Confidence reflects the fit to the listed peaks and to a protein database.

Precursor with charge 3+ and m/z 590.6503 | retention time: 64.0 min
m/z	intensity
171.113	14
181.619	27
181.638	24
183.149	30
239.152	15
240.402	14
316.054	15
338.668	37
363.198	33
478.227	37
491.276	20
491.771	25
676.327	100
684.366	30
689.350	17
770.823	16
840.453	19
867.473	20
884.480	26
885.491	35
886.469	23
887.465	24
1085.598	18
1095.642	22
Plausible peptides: {"IGRIEDVTPIPTDSTR": "90%"}
Modifications: none; Theoretical neutral mass: 1768.9319 Da; Intensity explained: 54%; Backbone bonds with an ion: 7 of 15; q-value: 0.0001; Precursor neutral mass: 1768.929 Da; Residues whose order the peaks leave open: I1-G2, R3-D6, V7-T8, P11-T12, S14-R16
Peak labels: y_3 at 363.20, y_4 at 478.23, y_6 at 676.33, y_6++ at 338.67, y_8 at 886.47, b_2 at 171.11, b_6 at 684.37, b_8 at 884.48, b_9++ at 491.28, y_8 isotope at 887.47

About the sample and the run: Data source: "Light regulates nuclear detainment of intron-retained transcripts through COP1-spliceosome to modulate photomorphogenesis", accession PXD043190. The sample comes from Arabidopsis thaliana. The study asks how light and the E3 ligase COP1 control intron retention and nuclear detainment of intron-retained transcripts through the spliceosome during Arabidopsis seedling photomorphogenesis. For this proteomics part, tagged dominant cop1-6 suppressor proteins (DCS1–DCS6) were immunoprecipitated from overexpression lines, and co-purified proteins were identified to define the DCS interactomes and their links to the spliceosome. Conditions of this sample: genotype: DCS1 overexpression (YFP tag); treatment: immunoprecipitation bait DCS1 (YFP tag). Peptides were generated by digestion with trypsin. Acquisition details: instrument Orbitrap Fusion, fragmentation HCD.